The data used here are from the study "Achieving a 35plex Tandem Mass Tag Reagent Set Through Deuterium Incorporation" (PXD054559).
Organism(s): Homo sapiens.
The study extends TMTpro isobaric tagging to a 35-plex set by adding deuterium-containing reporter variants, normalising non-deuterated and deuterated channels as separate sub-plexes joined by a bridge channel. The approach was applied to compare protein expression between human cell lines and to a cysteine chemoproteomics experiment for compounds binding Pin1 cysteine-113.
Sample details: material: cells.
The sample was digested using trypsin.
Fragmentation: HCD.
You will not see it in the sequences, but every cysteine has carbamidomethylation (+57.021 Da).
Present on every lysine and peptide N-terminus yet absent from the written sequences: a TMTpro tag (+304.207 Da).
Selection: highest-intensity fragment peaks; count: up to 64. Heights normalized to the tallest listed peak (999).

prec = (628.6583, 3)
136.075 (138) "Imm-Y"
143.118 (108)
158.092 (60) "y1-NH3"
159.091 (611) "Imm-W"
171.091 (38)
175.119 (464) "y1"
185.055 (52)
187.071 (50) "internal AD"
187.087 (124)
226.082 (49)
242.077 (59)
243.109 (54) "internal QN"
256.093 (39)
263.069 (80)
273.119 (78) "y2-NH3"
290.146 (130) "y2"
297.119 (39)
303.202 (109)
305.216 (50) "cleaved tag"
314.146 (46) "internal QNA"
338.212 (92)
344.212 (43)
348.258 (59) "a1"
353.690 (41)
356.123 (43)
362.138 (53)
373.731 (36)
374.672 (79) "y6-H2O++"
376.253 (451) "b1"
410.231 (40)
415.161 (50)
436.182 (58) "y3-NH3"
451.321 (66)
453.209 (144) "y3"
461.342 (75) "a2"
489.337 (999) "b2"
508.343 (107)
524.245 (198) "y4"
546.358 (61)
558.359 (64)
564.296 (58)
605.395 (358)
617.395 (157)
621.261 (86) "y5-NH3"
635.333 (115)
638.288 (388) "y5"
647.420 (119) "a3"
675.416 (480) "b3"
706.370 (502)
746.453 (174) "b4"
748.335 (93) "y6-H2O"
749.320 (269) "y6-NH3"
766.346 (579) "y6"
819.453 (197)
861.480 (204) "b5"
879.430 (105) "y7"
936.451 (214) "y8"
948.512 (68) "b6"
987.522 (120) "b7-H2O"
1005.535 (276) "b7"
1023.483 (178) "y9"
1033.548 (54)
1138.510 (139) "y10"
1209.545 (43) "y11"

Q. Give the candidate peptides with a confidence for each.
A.
- ALWADSGIQNAYDR - 0.99

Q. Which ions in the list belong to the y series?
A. y1, y2, y3, y4, y5, y6, y7, y8, y9, y10 and y11.

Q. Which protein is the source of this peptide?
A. Guanine nucleotide-binding protein subunit alpha-13 (GNA13, Q14344), residues 151 to 164.

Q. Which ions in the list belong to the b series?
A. b1, b2, b3, b4, b5, b6 and b7.

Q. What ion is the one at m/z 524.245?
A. m/z 524.245, ion y4, the last 4 residues (AYDR), charge 1+.